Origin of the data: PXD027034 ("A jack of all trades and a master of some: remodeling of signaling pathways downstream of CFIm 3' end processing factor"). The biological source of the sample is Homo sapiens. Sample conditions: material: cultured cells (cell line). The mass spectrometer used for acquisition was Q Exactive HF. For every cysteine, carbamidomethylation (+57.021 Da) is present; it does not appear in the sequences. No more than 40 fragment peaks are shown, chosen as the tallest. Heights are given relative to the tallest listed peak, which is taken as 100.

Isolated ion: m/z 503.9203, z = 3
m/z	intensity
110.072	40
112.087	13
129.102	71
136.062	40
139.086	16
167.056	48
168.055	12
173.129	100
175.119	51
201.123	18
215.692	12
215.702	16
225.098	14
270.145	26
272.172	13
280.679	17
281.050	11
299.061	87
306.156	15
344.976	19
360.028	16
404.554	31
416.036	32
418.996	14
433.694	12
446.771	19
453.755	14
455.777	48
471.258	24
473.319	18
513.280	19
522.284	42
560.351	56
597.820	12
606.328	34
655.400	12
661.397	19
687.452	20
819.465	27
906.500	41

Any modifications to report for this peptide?
Yes. Modification(s): phosphorylation on S3.

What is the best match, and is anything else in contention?
SLS(+79.97)VHSGTTGSLKR
P(correct): 0.95

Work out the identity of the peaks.
mz,ion
173.129,a2
560.351,y5
175.119,y1
522.284,y10 2+
906.500,y9
110.072,Imm-H
606.328,y12-H3PO4 2+
819.465,y8
270.145,b3-H3PO4
471.258,prec-H3PO4 3+
513.280,y10-H2O 2+
661.397,y6
201.123,b2
280.679,y5 2+
453.755,y9 2+
225.098,HS internal
112.087,Imm-R-NH3

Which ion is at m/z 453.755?
m/z 453.755 is due to y9 2+, that is, the last 9 residues (SGTTGSLKR), charge 2+.

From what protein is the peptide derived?
Serine/threonine/tyrosine-interacting protein (STYX, Q8WUJ0), residues 191 to 204.